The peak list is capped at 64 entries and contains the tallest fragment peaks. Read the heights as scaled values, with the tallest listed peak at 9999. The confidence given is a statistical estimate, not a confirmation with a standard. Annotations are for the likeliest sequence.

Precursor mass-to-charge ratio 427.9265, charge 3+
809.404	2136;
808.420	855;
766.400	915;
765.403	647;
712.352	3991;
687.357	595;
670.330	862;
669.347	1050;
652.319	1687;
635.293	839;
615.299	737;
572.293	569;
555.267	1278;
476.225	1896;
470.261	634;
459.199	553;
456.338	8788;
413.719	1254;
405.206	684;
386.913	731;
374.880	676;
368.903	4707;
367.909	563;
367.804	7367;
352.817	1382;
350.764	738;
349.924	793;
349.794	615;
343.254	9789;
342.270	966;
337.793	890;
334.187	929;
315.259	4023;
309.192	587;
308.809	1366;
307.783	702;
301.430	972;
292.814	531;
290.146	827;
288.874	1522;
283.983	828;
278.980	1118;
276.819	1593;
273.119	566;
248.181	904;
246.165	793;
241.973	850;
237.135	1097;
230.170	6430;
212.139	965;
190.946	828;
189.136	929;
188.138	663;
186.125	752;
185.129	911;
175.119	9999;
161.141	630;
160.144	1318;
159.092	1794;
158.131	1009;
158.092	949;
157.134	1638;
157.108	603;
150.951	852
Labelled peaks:
- y1, 175.119
- b1, 343.254
- b2, 456.338
- intact tag, 230.170
- a1, 315.259
- y5-NH3, 712.352
- y6-NH3, 809.404
- y3, 476.225
- imm(W), 159.092
- internal PPRWD, 652.319
- internal PRWD, 555.267
- y6^2+, 413.719
- y1-NH3, 158.092
- y6-H2O, 808.420
- y2, 290.146
- y4-NH3, 615.299
- y6-NH3^2+, 405.206
- y7^2+, 470.261
- y1-H2O, 157.108
- y2-NH3, 273.119
- y3-NH3, 459.199
Interpretation: [TMT6plex]-ILPPRWDR
Confidence: very high
Mods: a TMT 6/10/11-plex tag on the N-terminus; Formula: C57[13C]4H97N16[15N]O13; Precursor error: +1.6 ppm; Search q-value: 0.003; Observed mass: 1280.758 Da; Residues the ladder does not order: P3-R5

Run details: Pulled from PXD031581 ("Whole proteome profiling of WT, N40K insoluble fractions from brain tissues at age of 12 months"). Organism: Mus musculus. Sample details: run type: fraction series; material: hippocampus; time: 12 months of age; extract: RIPA-insoluble fraction (8 M urea, 2% SDS); tmt mix: wild type and N40K transgenic; fraction: 28. Enzyme: trypsin. Spectra were recorded on Q Exactive HF using HCD fragmentation.